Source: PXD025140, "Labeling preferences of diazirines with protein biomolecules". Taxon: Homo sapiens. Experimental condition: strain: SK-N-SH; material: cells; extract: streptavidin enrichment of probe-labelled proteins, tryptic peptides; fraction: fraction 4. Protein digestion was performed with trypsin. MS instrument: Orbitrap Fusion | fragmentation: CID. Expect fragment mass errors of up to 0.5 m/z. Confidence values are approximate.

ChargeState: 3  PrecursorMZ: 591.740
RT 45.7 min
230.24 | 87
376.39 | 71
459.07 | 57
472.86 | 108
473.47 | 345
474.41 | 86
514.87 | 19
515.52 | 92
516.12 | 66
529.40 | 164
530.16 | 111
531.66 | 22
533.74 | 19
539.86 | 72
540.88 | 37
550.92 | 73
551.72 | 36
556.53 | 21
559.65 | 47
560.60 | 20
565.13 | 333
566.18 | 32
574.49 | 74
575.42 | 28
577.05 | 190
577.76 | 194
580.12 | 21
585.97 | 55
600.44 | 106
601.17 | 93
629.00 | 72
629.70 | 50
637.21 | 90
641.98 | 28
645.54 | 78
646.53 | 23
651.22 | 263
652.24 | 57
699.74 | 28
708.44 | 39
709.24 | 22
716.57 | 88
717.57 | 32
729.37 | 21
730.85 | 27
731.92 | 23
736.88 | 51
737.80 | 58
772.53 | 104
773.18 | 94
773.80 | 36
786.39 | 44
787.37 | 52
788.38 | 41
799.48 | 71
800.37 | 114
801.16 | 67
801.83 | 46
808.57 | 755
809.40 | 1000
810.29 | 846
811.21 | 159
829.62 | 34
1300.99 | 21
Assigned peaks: y1 (376.39), y2 (473.47), y3 (574.49), y4 (645.54), y5 (716.57), y6 (829.62), b2(2+) (472.86), b3(2+) (529.40), b4(2+) (565.13), b5(2+) (600.44), b6 (1300.99), b6(2+) (651.22), b7(2+) (699.74), y2+i (474.41), y3+i (575.42), y4+i (646.53), y5+i (717.57)
Peptide call: [+229.1629]-K[+229.1629]K[+229.1629]LAATPK[+229.1629] [99%]
Explained intensity: 26%
Bonds covered: 6 of 7
Source protein: Histone H1.0 (H1-0, P07305)
Species: Homo sapiens
Observed mass: 1772.198 Da